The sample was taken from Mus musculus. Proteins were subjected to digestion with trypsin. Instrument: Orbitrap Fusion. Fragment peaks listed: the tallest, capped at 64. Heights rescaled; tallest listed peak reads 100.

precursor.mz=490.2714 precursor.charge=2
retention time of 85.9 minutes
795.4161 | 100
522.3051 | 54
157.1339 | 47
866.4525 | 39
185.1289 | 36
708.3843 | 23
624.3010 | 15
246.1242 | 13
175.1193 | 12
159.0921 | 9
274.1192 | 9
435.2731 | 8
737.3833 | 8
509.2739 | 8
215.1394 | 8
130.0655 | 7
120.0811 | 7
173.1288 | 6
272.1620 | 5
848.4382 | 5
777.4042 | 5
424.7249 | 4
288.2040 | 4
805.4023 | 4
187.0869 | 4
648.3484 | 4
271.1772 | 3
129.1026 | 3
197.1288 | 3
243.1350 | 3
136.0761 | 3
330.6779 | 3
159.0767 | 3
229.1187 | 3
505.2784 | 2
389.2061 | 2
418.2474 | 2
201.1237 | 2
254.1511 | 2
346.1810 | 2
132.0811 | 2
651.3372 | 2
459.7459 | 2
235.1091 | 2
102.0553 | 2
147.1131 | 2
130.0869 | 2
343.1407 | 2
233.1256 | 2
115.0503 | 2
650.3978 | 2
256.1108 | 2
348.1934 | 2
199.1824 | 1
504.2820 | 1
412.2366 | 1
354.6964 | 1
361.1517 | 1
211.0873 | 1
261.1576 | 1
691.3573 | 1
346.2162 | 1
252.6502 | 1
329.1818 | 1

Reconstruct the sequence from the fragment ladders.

Charge 2+ and m/z 490.2714 put the neutral mass of the precursor at 978.528 Da.

y ladder, starting at 19.018 for water plus a proton, read from the C-terminus:
y1 175.1193: +156.1015 = R
y2 288.2040: +113.0847 = L/I
y3 435.2731: +147.0691 = F
y4 522.3051: +87.0320 = S
y5 708.3843: +186.0792 = W
y6 795.4161: +87.0318 = S
y7 866.4525: +71.0364 = A
Step from the final y ion to the whole peptide (MH+): 113.08 = L/I

b ions, from the N-terminus, starting at a proton (1.007):
b2 185.1289: +184.1216 = a gap consistent with A + L/I
b3 272.1620: +87.0331 = S

The peptide in the match is LASWSFLR, at 978.529 Da by calculation. These steps cannot tell L from I.

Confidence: firm
Peaks accounted for:
y6 795.42
y4 522.31
a2 157.13
y7 866.45
b2 185.13
y5 708.38
internal SW-CO 246.12
y1 175.12
imm(W) 159.09
internal SW 274.12
y3 435.27
imm(F) 120.08
b3 272.16
y7-H2O 848.44
y6-H2O 777.40
y7-H2O++ 424.72
y2 288.20
y2-NH3 271.18
internal AS 159.08
y4-NH3 505.28
y6-H2O++ 389.21
y3-NH3 418.25
b3-H2O 254.15
y5-NH3++ 346.18
internal SF 235.11
internal SWS-H2O 343.14
internal SW-H2O 256.11
internal SFL 348.19
y5++ 354.70
internal SWS 361.15
internal FL 261.16
y5-NH3 691.36
y4-H2O++ 252.65